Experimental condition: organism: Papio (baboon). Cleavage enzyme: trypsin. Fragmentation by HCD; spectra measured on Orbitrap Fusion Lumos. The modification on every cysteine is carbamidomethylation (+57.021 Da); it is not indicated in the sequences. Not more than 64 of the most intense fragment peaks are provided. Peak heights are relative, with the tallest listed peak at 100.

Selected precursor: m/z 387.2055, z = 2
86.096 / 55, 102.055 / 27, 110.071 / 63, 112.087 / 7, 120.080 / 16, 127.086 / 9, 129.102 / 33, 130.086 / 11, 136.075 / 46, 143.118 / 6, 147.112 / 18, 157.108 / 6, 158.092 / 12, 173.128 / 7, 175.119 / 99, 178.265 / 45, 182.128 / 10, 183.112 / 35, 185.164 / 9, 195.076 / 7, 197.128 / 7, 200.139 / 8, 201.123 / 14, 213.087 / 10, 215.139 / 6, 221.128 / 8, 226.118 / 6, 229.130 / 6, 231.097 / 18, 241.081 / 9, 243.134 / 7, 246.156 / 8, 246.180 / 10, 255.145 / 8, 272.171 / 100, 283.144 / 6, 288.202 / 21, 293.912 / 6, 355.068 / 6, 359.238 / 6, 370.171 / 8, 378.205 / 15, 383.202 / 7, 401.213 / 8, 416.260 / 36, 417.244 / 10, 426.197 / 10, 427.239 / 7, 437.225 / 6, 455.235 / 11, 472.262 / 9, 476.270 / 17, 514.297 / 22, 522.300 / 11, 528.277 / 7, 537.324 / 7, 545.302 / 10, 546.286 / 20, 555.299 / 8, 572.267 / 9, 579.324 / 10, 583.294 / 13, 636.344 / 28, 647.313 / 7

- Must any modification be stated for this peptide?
  Modifications to report: none.

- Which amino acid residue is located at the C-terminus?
  R, that is, arginine.

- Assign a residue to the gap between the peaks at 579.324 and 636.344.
  gap=57.020; residue=glycine (G); residue mass=57.021

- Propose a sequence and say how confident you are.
  - HGGIFSR, 95%

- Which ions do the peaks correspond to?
  86.096: L/I immonium, 110.071: H immonium, 112.087: R-NH3 immonium, 120.080: F immonium, 157.108: y1-H2O, 158.092: y1-NH3, 175.119: y1, 378.205: p-H2O 2+, 522.300: y4, 579.324: y5, 636.344: y6

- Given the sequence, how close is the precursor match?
  With a calculated m/z of 387.2063, the error comes to -2.0 ppm.

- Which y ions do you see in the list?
  y1, y4, y5 and y6.